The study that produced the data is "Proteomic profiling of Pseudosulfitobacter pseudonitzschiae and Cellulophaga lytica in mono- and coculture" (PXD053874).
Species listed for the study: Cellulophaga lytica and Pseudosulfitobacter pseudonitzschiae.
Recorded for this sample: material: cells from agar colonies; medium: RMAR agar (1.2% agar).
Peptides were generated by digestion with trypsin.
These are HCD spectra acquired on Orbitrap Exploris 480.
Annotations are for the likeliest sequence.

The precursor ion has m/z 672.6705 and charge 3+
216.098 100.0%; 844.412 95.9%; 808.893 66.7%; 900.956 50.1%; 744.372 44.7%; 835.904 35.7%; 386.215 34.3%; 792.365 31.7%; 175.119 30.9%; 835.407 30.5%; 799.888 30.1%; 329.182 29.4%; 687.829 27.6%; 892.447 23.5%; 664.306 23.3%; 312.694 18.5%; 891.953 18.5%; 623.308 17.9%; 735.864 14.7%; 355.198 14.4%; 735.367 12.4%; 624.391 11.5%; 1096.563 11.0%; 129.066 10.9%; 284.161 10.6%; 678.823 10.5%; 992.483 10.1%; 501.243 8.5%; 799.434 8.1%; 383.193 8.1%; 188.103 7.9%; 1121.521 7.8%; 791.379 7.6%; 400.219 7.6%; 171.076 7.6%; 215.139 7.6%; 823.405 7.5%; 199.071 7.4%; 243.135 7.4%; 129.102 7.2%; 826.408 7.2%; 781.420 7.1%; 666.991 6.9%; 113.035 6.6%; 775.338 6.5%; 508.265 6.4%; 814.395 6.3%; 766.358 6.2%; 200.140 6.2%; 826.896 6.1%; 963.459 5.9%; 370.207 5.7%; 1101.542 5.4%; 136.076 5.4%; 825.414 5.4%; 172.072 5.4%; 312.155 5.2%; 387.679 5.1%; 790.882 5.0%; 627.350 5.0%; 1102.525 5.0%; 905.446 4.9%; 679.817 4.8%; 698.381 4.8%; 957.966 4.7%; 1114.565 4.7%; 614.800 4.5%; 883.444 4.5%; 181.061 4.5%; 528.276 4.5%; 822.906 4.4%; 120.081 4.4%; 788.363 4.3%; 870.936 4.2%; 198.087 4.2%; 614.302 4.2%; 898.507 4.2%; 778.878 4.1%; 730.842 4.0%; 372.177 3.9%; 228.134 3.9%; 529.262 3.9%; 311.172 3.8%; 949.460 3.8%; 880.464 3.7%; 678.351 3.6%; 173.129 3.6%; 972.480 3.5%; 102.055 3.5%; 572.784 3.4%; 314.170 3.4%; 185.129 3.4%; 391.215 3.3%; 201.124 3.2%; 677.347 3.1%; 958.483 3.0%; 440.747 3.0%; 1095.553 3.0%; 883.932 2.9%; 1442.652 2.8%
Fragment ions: y(1) 175.119; y(4)^2+ 312.694; y(5)^2+ 370.207; y(7)^2+ 508.265; y(8)^2+ 572.784; y(9)^2+ 623.308; y(10)^2+ 687.829; y(11)^2+ 744.372; y(12)^2+ 808.893; y(13)^2+ 844.412; y(14)^2+ 900.956; y(15)^2+ 957.966; b(2) 216.098; b(3) 329.182; b(4) 400.219; b(5) 529.262; y(9)-H2O^2+ 614.302; y(9)-NH3^2+ 614.800; y(10)-H2O^2+ 678.823; y(11)-H2O^2+ 735.367; y(11)-NH3^2+ 735.864; y(12)-H2O^2+ 799.888; y(13)-H2O^2+ 835.407; y(13)-NH3^2+ 835.904; y(14)-H2O^2+ 891.953; y(14)-NH3^2+ 892.447; y(15)-NH3^2+ 949.460; b(2)-H2O 198.087; b(2)-NH3 199.071; b(3)-H2O 311.172; b(3)-NH3 312.155; b(4)-NH3 383.193; a(2) 188.103; prec-NH3^3+ 666.991; internal-LA 185.129; internal-NL-CO 200.140; internal-EL-CO 215.139; internal-NL 228.134; internal-EL 243.135; internal-LAE 314.170; internal-ELE 372.177; Imm-E 102.055; Imm-F 120.081
Best hit: TNLAELETEFEDHRRR, 0.99
Mods: none
Monoisotopic mass: 2014.9821 Da
Mass error: +3.8 ppm
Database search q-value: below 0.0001
Organism: Cellulophaga lytica
Measured neutral mass: 2014.990 Da